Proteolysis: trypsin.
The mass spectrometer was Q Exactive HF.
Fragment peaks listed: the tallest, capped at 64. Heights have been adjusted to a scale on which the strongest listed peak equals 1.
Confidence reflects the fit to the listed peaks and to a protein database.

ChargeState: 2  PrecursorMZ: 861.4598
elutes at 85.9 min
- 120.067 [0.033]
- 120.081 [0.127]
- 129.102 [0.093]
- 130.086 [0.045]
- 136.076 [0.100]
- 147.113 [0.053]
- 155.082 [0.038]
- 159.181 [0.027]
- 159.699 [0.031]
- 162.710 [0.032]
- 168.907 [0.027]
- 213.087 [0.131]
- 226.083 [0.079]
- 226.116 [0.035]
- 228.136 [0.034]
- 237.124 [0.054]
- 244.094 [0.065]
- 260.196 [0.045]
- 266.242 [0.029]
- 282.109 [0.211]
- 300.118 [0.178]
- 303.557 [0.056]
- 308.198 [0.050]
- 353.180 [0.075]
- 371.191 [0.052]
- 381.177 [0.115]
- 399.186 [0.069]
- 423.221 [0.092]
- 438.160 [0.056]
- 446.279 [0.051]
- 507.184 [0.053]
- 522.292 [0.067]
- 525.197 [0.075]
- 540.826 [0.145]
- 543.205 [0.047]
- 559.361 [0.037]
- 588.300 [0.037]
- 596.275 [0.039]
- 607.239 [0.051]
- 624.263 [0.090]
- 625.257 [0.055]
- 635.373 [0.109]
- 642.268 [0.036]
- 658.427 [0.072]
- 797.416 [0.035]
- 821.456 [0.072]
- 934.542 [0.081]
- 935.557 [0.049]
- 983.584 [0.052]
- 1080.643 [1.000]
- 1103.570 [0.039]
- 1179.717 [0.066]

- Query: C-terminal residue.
  It is lysine (K).

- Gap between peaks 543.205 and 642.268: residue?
  Peak-to-peak difference 99.063; matches valine (V), residue mass 99.068.

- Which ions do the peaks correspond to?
  129.102: y1-18, 130.086: y1-17, 147.113: y1, 213.087: int PD, 226.083: b2-18, 244.094: b2, 260.196: y2, 282.109: int PDS-18, 300.118: int PDS, 308.198: int PPI, 399.186: int PDSV, 423.221: int PPID, 438.160: b4-18, 446.279: y3, 522.292: int PPIDV, 525.197: b5-18, 540.826: y9^2, 543.205: b5, 559.361: y4, 624.263: b6-18, 635.373: int PPIDVL, 642.268: b6, 658.427: y5, 983.584: y8, 1080.643: y9, 1179.717: y10

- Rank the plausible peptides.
  ENPDSVPPIDVLWIK - 99%

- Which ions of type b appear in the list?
  b2, b5 and b6.